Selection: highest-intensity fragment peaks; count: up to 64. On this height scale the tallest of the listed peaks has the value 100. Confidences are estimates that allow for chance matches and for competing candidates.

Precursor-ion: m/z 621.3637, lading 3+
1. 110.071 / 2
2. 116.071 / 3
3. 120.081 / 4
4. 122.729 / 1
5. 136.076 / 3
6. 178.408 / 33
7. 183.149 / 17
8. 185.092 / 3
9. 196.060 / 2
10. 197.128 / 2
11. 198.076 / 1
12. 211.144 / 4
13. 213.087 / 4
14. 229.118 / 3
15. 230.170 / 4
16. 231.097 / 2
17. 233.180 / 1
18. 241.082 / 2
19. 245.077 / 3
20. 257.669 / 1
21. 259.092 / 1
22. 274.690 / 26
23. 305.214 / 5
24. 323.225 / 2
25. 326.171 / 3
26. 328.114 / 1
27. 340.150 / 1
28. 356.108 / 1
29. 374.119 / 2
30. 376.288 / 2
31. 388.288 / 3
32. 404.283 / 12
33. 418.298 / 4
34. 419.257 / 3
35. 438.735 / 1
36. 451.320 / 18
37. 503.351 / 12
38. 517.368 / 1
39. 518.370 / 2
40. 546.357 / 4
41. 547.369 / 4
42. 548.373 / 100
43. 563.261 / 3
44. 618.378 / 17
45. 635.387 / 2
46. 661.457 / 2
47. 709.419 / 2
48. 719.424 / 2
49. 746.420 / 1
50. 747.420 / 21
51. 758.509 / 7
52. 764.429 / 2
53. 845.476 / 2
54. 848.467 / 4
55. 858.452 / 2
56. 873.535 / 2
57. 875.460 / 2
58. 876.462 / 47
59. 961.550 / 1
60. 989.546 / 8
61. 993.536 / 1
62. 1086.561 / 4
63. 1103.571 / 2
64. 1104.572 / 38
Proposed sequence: [+304.2071]-VVDEEIDPIPK[+304.2071] - 99%
Calculated mass: 1861.0694 Da
Mass error: -0.1 ppm
Share of listed intensity explained: 79%
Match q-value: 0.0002
Source protein: Integrator complex subunit 14 (INTS14, Q96SY0)
Position in protein: 235-245
Taxon: Homo sapiens
Neutral mass: 1861.069 Da
Cleavage: one end was not made by the enzyme
Residues the ladder does not order: none
Assigned peaks: 183.149 (int(PI-CO)) | 185.092 (int(DP-CO)) | 211.144 (int(PI)) | 213.087 (int(DP)) | 229.118 (int(ID)) | 231.097 (int(EE-CO)) | 241.082 (int(EE-H2O)) | 245.077 (int(DE)) | 259.092 (int(EE)) | 274.690 (y2(2+)) | 305.214 (tag ion) | 326.171 (int(IDP)) | 356.108 (int(DEE-H2O)) | 374.119 (int(DEE)) | 376.288 (a1) | 404.283 (b1) | 451.320 (y1) | 503.351 (b2) | 548.373 (y2) | 618.378 (b3) | 661.457 (y3) | 719.424 (a4) | 747.420 (b4) | 758.509 (y4) | 848.467 (a5) | 858.452 (b5-H2O) | 873.535 (y5) | 876.462 (b5) | 961.550 (a6) | 989.546 (b6) | 1086.561 (b7-H2O) | 1104.572 (b7)

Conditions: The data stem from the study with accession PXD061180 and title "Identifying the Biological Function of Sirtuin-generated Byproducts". Material from Homo sapiens was analysed. Proteins were proteolysed with trypsin. Tandem mass spectra were obtained on Orbitrap Fusion Lumos by means of HCD fragmentation.